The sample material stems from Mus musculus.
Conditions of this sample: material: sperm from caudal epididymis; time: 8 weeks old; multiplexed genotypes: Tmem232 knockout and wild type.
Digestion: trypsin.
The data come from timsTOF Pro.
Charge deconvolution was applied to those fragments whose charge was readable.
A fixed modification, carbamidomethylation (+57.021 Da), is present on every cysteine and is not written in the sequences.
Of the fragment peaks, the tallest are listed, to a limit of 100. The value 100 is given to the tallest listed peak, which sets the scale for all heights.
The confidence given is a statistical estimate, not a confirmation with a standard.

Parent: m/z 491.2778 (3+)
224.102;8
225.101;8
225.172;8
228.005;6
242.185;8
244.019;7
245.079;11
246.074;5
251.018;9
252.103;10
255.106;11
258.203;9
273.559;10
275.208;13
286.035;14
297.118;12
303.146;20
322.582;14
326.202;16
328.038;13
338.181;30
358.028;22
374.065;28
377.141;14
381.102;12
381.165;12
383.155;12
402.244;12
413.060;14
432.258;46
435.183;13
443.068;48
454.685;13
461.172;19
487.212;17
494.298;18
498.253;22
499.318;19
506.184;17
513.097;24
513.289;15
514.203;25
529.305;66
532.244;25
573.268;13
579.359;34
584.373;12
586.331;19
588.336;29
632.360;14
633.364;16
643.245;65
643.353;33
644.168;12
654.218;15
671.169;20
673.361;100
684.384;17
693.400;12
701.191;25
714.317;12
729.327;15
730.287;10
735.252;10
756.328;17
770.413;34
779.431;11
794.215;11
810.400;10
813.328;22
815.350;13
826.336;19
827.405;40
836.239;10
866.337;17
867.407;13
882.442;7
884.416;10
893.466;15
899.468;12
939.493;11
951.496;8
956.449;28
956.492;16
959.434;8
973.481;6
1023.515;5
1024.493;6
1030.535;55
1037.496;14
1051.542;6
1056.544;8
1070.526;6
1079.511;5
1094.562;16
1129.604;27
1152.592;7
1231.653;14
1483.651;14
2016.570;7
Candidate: KLTVHNFDELKK
Match confidence: 0.90
Modifications: none | Monoisotopic mass: 1470.8195 Da | Intensity explained: 13% | Backbone bonds with an ion: 7 of 11 | Organism: Mus musculus | Measured neutral mass: 1470.812 Da | Order not shown by the fragments: K1-L2, D8-L10
Peak annotations:
* 242.185 = b2
* 275.208 = y2
* 326.202 = b3-NH3
* 499.318 = y4-H2O
* 579.359 = b5
* 632.360 = y5
* 693.400 = b6
* 779.431 = y6
* 893.466 = y7
* 1030.535 = y8
* 1129.604 = y9